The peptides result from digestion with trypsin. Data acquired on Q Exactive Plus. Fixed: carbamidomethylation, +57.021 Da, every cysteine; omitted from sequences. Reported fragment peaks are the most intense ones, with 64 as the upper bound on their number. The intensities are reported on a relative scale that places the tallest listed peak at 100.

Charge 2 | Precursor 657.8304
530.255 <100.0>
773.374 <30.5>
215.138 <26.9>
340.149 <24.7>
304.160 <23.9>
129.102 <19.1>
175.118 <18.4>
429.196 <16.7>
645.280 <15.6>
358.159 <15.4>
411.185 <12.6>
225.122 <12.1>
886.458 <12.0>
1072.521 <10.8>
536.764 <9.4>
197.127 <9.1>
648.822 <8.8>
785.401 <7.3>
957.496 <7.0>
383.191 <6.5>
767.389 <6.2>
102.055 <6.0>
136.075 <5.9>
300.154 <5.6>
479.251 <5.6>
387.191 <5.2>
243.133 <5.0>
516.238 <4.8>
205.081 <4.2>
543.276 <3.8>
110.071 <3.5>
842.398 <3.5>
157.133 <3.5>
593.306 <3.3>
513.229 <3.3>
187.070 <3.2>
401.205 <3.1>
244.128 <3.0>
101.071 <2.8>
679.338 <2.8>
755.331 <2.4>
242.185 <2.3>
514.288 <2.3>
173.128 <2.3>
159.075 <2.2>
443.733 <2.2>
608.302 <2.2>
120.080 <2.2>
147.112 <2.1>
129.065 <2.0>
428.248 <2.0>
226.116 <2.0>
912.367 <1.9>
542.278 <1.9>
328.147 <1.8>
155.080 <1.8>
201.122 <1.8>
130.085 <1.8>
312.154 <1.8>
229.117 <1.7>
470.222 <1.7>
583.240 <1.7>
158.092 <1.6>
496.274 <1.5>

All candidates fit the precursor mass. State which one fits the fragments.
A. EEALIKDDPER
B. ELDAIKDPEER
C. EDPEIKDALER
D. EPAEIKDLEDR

Choose B, ELDAIKDPEER.

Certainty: 0.99
Annotated peaks: 102.055 a1; 158.092 y1-17; 159.075 int DA-28; 175.118 y1; 187.070 int DA; 201.122 int LD-28; 215.138 a2; 225.122 b2-18; 229.117 int LD; 242.185 int IK; 243.133 b2; 244.128 int KD; 300.154 int LDA; 304.160 y2; 340.149 b3-18; 358.159 b3; 387.191 y6^2; 411.185 b4-18; 428.248 int DAIK; 429.196 b4; 443.733 y7^2; 470.222 int KDPE; 479.251 y8^2; 513.229 y4-17; 514.288 a5; 530.255 y4; 536.764 y9^2; 542.278 b5; 593.306 y10^2; 645.280 y5; 648.822 precursor-18^2; 767.389 b7-18; 773.374 y6; 785.401 b7; 886.458 y7; 957.496 y8; 1072.521 y9